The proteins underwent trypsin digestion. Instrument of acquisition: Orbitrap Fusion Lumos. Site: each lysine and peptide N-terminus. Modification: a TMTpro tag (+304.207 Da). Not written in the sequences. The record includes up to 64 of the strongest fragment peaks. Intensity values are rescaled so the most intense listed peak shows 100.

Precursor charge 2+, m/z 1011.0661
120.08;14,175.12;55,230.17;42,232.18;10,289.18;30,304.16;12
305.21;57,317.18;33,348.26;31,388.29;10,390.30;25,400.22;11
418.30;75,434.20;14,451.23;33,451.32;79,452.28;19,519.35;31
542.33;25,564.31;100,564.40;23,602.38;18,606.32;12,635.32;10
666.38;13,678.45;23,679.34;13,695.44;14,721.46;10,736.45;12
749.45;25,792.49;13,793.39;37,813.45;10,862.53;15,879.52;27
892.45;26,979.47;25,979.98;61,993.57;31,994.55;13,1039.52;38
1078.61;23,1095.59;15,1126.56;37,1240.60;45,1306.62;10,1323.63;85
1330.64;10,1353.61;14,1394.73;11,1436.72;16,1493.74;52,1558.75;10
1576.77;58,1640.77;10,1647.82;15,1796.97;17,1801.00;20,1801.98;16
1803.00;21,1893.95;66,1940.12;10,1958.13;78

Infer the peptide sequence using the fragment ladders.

Precursor at m/z 1011.0661 and 2+, hence neutral mass 2020.118 Da.

Start at 19.018 (water plus a proton) and follow the y series from the C-terminus:
y1 451.32: +432.30 = K(+304.21)
y2 564.40: +113.08 = L/I
y3 678.45: +114.05 = N
y4 792.49: +114.04 = N
y5 879.52: +87.03 = S
y6 994.55: +115.03 = D
y7 1095.59: +101.04 = T
Beyond the last y ion, up to the whole peptide (MH+): 925.53 = a stretch that the mass alone does not identify

b series, N-terminal end first, starting from the mass of a proton (1.007):
b1 418.30: +417.29 = L/I with the terminal +304.21
b2 519.35: +101.05 = T
b3 666.38: +147.03 = M(+15.99)
b4 813.45: +147.07 = F

Given the precursor mass, the b ion at 813.45 and the y ion at 1095.59 break bonds that are 113.09 apart: L/I

Peptide: LTM(ox)FLTDSNNIK | calculated mass: 2020.116 Da. The ladders do not distinguish L from I.

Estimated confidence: 99%
Matched peaks:
120.08,immonium F
305.21,tag ion
390.30,a1
418.30,b1
451.32,y1
519.35,b2
564.40,y2
602.38,b3-CH4SO
666.38,b3
678.45,y3
749.45,b4-CH4SO
792.49,y4
813.45,b4
862.53,b5-CH4SO
879.52,y5
994.55,y6
1078.61,b7-CH4SO
1095.59,y7